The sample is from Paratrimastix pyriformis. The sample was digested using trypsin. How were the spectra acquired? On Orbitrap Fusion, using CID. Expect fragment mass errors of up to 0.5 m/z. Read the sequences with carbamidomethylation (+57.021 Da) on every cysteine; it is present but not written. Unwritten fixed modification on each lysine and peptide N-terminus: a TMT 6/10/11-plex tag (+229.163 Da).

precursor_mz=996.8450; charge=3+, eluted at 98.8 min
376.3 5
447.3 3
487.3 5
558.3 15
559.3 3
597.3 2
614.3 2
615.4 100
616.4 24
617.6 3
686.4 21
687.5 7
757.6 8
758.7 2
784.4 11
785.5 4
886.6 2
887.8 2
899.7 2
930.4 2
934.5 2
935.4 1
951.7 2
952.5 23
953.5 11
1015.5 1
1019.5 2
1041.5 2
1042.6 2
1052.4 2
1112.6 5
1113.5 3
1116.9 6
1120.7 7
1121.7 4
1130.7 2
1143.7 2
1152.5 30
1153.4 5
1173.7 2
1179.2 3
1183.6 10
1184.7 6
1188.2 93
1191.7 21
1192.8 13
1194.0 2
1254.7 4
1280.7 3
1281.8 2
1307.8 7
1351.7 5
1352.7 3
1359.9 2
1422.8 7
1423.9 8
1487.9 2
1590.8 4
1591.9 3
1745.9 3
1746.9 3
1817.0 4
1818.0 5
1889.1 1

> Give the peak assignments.
- y1 +K, 376.3
- y2 +A, 447.3
- y4 +PA, 615.4
- y5 +A, 686.4
- y6 +A, 757.6
- y7 +E, 886.6
- b3 +EGA, 487.3
- b4 +A, 558.3
- b6 +PE, 784.4
- b8 +PA, 952.5
- b10 +PA, 1120.7
- b11 +A, 1191.7
- b15, 1487.9
- b17 +EE, 1745.9
- b22(2+), 1152.5
- y9-H2O, 1112.6
- b4+i, 559.3
- y4+i, 616.4
- y5+i, 687.5
- y6+i, 758.7
- b6+i, 785.5
- b8+i, 953.5
- y9-H2O+i, 1113.5
- b10+i, 1121.7
- b11+i, 1192.8
- b17+i, 1746.9

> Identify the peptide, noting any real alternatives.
{"EGAAPEPAPAAPAGAEELDEEAAPAAK": "firm"}

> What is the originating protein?
CLASP N-terminal domain-containing protein (PAPYR_1986, A0ABQ8UV36), residues 276 to 302.